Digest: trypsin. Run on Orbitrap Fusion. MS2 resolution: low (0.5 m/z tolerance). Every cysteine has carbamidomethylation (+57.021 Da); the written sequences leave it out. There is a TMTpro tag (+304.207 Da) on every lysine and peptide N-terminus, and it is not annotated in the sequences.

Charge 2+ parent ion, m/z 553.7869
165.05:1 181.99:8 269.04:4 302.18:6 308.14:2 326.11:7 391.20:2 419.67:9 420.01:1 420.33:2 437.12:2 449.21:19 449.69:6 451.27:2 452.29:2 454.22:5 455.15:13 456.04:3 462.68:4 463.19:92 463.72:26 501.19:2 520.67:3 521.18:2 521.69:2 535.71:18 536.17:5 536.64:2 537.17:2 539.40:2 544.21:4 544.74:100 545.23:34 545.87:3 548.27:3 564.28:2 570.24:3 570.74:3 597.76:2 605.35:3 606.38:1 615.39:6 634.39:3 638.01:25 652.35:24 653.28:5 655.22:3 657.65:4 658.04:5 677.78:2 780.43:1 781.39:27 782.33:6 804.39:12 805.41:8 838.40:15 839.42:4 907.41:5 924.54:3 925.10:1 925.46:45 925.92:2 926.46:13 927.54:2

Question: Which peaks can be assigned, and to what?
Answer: 544.74 = precursor-H2O++ | 925.46 = b6+ | 781.39 = b4+ | 652.35 = b3+ | 838.40 = b5+ | 455.15 = y4+ | 181.99 = y1+ | 326.11 = y3+ | 782.33 = b4+ M+1 | 907.41 = b6-H2O+ | 653.28 = b3+ M+1 | 839.42 = b5+ M+1 | 269.04 = y2+ | 655.22 = y6+ | 634.39 = b3-H2O+ | 456.04 = y4+ M+1 | 452.29 = b1+

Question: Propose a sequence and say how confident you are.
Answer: FSIEGSY - 99%

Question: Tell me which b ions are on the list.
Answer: b1, b3, b4, b5 and b6.